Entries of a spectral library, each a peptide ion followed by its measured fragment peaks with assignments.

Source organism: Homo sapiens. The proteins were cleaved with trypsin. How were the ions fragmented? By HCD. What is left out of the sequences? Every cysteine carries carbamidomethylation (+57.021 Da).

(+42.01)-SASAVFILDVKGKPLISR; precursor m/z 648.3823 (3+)
120.081: 154 = F immonium
129.102: 186
130.050: 24 = b1+
131.082: 56 = int. AS-CO
136.076: 54
141.066: 97 = int. AS-H2O
143.118: 28
159.077: 72 = int. AS
175.119: 103 = y1+
183.077: 291 = b2-H2O+
201.087: 66 = b2+
212.103: 122
219.150: 61 = int. VF-CO
228.171: 59 = int. VK
233.165: 157 = int. FI-CO
247.145: 92 = int. VF
252.098: 97
258.145: 60 = int. SAV
260.124: 52 = a3+
261.159: 115 = int. FI
262.153: 81 = y2+
270.108: 999 = b3-H2O+
288.118: 132 = b3+
292.129: 23
313.150: 27
314.218: 61 = int. KGK
318.182: 68 = int. AVF
323.136: 73
328.187: 30 = int. LDV
341.145: 699 = b4-H2O+
342.202: 86 = int. ILD
359.156: 276 = b4+
360.228: 60 = int. VFI
375.235: 31 = y3+
413.279: 54
431.266: 31 = int. AVFI
441.272: 28 = int. ILDV
449.795: 64 = y8++
458.224: 127 = b5+
475.253: 25
489.269: 108 = int. FILD
499.332: 146 = y9++
556.844: 136 = y10++
568.350: 23 = y5-NH3+
585.372: 637 = y5+
588.340: 76
605.291: 54 = b6+
613.385: 219 = y11++
669.929: 186 = y12++
713.465: 92 = y6+
743.460: 424 = y13++
770.488: 729 = y7+
792.998: 208 = y14++
793.499: 299 = y14++ 13C
828.516: 93 = y15++
829.010: 137
872.033: 135 = y16++
898.583: 375 = y8+
901.552: 26
997.654: 152 = y9+
998.671: 105
999.651: 26
1112.681: 208 = y10+
1225.770: 151 = y11+
Confidence: secure